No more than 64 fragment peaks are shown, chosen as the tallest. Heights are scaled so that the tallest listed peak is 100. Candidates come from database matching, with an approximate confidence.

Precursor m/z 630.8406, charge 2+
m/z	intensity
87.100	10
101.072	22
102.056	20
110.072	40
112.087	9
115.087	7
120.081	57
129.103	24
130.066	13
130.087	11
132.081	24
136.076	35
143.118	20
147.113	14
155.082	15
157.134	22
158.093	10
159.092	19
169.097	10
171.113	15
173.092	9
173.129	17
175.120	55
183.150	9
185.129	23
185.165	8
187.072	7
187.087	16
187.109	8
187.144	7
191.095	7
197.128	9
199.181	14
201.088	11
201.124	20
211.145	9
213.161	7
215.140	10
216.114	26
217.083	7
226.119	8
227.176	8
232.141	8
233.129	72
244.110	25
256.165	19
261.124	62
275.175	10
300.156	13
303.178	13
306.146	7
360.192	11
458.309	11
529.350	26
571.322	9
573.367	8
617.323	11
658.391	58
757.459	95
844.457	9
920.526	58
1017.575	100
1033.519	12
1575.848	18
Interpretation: GWPYVEAVLAR - very strong
Explained intensity: 43%
Source protein: DSBA-like thioredoxin domain protein (SRIMR7_34085, A0ABY3ZBN0)
Residues: 75-85
Precursor neutral mass: 1259.667 Da
Residues the ladder does not order: G1-W2, V8-A10
Peak assignments:
y1 +R	175.12
y4 +VLA	458.31
y5 +A	529.35
y6 +E	658.39
y7 +V	757.46
y8 +Y	920.53
y9 +P	1017.58
b2 +GW	244.11
y1-NH3	158.09
a2	216.11
int VEA	300.16
int PYV	360.19
immonium E	102.06
immonium R-NH3	112.09
immonium Y	136.08
immonium W	159.09

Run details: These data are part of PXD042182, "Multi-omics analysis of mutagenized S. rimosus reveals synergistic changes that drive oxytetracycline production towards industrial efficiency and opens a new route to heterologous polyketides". This sample is of Streptomyces rimosus subsp. rimosus origin. Proteolysis was carried out with trypsin. Note that the instrument was Q Exactive HF. The software merged each recognised isotope cluster into one peak at charge 1.